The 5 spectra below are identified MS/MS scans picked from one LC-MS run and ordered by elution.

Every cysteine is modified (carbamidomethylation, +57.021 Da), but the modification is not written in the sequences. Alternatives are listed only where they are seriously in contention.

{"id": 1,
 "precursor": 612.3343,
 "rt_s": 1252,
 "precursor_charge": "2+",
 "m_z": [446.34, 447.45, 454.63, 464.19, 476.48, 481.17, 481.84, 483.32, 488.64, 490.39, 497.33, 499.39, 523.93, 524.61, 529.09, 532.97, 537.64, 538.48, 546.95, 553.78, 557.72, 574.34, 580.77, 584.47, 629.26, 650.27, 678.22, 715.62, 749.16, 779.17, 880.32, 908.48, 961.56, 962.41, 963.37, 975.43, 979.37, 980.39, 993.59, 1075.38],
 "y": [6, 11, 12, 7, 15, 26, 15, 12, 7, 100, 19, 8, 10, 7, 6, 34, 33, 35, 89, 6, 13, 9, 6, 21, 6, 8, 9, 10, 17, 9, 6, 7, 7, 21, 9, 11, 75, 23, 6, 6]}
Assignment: QHVVSVEEALL
P(correct): 0.99
Identified fragments:
b8^2	454.63
b4	464.19
b9^2	490.39
b10^2	546.95
y5	574.34
b6	650.27
b7	779.17
a8	880.32
b8	908.48
b9-H2O	961.56
b9-NH3	962.41
b9-NH3+i	963.37
b9	979.37
b9+i	980.39
b10-NH3	1075.38

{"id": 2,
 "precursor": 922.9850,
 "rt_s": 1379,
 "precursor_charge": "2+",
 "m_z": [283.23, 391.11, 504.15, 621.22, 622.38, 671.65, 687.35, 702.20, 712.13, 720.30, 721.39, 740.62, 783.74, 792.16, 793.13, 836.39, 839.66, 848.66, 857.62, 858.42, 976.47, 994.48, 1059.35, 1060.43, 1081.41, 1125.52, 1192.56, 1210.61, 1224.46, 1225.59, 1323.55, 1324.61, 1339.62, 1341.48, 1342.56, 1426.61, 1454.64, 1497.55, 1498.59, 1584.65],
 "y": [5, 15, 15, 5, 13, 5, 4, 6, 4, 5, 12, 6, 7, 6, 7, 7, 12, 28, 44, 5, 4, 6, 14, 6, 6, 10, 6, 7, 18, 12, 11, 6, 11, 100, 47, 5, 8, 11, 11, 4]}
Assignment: VYQIPGKPEIVDSASEL
P(correct): 0.99
Identified fragments:
b3	391.11
b4	504.15
y6	621.22
y7-H2O	702.20
y7	720.30
b16^2	857.62
b9-H2O	994.48
y10	1059.35
y10+i	1060.43
b10	1125.52
b11	1224.46
b11+i	1225.59
y13-H2O	1323.55
b12	1339.62
y13	1341.48
y13+i	1342.56
b13	1426.61
y14	1454.64
b14	1497.55
b14+i	1498.59
b15	1584.65

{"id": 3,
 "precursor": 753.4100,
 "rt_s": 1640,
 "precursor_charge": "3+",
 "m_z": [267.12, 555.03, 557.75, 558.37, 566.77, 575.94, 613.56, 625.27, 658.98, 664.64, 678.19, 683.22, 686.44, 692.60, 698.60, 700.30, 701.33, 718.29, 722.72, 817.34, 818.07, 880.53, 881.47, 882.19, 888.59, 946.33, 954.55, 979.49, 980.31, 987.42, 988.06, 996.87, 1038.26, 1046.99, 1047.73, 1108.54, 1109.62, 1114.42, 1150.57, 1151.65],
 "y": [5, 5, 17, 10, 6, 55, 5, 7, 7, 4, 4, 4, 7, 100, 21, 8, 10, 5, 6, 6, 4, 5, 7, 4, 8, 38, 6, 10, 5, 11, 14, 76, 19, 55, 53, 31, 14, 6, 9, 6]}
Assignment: DTVIKPLLVEPEGLEKETTF
P(correct): 0.90
Identified fragments:
y2	267.12
b10^2	555.03
y10-H2O^2	566.77
y10^2	575.94
y5	625.27
b19^3	698.60
b15^2	817.34
b8	880.53
b16^2	881.47
b17^2	946.33
b9	979.49
b9+i	980.31
b18-H2O^2	987.42
b18^2	996.87
b19-H2O^2	1038.26
b19^2	1046.99
b10	1108.54
b10+i	1109.62
y10	1150.57
y10+i	1151.65

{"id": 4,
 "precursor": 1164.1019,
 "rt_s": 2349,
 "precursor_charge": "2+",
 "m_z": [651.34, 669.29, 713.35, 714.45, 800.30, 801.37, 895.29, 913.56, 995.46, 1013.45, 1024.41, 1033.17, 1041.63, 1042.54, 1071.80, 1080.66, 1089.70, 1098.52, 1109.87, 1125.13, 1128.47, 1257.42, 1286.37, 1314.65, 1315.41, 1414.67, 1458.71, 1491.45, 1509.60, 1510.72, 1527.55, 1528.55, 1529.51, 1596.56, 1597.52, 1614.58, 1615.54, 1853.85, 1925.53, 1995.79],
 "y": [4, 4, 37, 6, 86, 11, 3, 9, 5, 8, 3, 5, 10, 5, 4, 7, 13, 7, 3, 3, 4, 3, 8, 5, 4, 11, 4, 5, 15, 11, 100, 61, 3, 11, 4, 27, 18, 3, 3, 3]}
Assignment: VTASDPLDTLGSEGALSPGGVASLL
P(correct): 0.90
Identified fragments:
y8	713.35
y8+i	714.45
y9	800.30
y9+i	801.37
y10	913.56
b10-H2O	995.46
b10	1013.45
y12	1041.63
y14	1257.42
b13	1286.37
y15	1314.65
b15	1414.67
b16-H2O	1509.60
b16-H2O+i	1510.72
b16	1527.55
b16+i	1528.55
b17-H2O	1596.56
b17-H2O+i	1597.52
b17	1614.58
b17+i	1615.54
y20	1853.85
b22	1995.79

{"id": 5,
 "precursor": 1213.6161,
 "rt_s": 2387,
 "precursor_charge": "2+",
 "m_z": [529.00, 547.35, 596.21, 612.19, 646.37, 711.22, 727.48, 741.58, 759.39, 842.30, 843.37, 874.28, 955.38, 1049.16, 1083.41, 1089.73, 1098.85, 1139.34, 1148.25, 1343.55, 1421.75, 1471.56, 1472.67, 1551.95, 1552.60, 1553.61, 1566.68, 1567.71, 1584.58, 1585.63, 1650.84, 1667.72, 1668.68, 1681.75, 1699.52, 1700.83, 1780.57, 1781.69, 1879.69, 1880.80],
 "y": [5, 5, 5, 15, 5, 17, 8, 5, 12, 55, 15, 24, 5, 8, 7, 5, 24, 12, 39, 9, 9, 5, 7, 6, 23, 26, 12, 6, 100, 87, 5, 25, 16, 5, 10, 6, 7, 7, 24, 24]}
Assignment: AFQTVVLDPEGDAQIDPNWVVL
P(correct): 0.90
Identified fragments:
b5-H2O	529.00
b5	547.35
y5-H2O	612.19
b6	646.37
y6	727.48
b7	759.39
y7	842.30
y7+i	843.37
b8	874.28
y8	955.38
b11-H2O	1139.34
b13	1343.55
b14	1471.56
y14	1552.60
y14+i	1553.61
b15-H2O	1566.68
b15	1584.58
b15+i	1585.63
y15	1667.72
y15+i	1668.68
b16-H2O	1681.75
b16	1699.52
y16	1780.57
y16+i	1781.69
y17	1879.69
y17+i	1880.80

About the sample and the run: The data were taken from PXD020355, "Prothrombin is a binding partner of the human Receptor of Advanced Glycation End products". The analysed material came from Homo sapiens. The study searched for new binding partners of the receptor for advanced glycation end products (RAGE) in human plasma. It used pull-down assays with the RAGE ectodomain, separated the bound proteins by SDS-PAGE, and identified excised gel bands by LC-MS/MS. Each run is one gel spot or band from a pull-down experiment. Experimental condition: material: plasma; extract: pull-down eluate, SDS-PAGE gel band, trypsin and chymotrypsin in-gel digest; fraction: gel spot 27. Protease used: trypsin. How were the spectra acquired? On LTQ Orbitrap, using CID. Fragments were measured at unit resolution, so match them within 0.5 m/z.